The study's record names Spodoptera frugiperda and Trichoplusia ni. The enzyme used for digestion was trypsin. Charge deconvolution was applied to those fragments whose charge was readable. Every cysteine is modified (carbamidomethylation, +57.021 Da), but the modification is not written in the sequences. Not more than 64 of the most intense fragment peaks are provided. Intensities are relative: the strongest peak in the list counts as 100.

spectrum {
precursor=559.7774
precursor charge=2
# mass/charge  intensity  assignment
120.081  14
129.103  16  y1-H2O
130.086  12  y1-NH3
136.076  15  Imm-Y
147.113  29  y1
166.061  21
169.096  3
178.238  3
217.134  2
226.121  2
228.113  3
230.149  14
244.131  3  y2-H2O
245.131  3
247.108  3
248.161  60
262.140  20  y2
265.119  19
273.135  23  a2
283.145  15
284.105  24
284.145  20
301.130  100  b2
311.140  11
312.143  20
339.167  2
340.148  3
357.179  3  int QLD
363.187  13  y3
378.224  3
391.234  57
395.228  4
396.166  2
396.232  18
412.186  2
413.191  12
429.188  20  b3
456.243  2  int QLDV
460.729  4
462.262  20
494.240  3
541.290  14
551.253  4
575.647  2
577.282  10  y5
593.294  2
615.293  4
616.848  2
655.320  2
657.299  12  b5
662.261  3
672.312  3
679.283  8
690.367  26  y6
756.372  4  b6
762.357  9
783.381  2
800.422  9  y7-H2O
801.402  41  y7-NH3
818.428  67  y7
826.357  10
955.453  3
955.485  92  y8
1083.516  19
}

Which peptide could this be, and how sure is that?
YHQLDVTDK
Assignment confidence: 99%

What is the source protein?
carbonyl reductase (NADPH) (LOC113497934, A0A7E5VZM8, Trichoplusia ni), residues 57 to 65.